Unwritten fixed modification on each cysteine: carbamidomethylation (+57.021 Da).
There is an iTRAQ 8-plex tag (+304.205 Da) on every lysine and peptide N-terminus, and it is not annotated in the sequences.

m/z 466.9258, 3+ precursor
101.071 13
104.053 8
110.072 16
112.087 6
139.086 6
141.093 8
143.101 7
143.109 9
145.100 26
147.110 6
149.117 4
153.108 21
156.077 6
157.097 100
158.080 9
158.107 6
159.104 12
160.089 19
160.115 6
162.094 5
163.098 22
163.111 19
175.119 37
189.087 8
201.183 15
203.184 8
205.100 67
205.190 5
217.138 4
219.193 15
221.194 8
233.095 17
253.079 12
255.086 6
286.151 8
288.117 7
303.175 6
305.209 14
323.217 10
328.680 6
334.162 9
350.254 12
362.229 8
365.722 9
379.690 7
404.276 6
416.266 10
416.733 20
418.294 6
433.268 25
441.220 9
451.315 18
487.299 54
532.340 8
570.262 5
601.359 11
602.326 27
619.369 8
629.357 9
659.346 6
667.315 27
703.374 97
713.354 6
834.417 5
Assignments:
175.12: y1 +R
441.22: y3 +HE
570.26: y4 +E
667.32: y5 +P
334.16: y5++
433.27: b1 +Q
532.34: b2 +V
619.37: b3 +S
286.15: y2-H2O
601.36: b3-H2O
101.07: imm Q
110.07: imm H
112.09: imm R-NH3
Plausible peptides:
1. QVSLPEHER | 99%
Formula: C53[13C]7H99N18[15N]O19 | Calculated monoisotopic mass: 1397.7570 Da | Error: -1.0 ppm | Share of listed intensity explained: 18% | Cleavages seen: 7 of 8 | Order taken from the database: H7-E8

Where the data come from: The sample was obtained from Penaeus vannamei. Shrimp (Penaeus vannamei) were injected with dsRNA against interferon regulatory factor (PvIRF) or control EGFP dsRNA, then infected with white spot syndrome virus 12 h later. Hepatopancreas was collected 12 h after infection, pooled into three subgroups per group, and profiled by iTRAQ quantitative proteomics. Sample details: material: hepatopancreas; treatment: white spot syndrome virus infection; time: 12 h post infection. Digestion protease: trypsin. The peptides were measured on Q Exactive HF.